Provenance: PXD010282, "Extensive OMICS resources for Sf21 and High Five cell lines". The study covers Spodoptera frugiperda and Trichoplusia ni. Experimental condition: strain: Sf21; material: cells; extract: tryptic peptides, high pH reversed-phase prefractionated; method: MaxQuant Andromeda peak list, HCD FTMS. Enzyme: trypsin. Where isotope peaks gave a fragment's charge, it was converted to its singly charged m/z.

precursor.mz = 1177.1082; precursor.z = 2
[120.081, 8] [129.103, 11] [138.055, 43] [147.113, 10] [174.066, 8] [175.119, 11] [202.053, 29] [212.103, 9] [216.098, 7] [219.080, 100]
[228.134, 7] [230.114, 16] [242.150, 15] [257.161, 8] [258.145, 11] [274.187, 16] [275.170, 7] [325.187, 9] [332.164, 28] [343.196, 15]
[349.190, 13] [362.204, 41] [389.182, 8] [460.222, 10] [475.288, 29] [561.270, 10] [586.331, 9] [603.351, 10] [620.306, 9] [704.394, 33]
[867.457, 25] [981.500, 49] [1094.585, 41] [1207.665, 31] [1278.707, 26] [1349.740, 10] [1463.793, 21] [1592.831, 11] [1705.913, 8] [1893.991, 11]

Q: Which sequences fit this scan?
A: AM[Oxidation]IQTSLENAALLNYTQLSQK - very strong

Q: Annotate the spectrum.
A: [(129.103, "y1-H2O"), (147.113, "y1"), (212.103, "int. QT-H2O"), (216.098, "int. SQ"), (219.080, "b2"), (228.134, "int. LN"), (230.114, "int. QT"), (242.150, "int. IQ"), (257.161, "y2-H2O"), (258.145, "y2-NH3"), (275.170, "y2"), (325.187, "int. IQT-H2O"), (332.164, "b3"), (343.196, "int. IQT"), (362.204, "y3"), (389.182, "int. M[Oxidation]IQ"), (460.222, "b4"), (475.288, "y4"), (561.270, "b5"), (603.351, "y5"), (704.394, "y6"), (867.457, "y7"), (981.500, "y8"), (1094.585, "y9"), (1207.665, "y10"), (1278.707, "y11"), (1349.740, "y12"), (1463.793, "y13"), (1592.831, "y14"), (1705.913, "y15"), (1893.991, "y17")]

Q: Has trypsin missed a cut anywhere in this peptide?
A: The peptide contains none.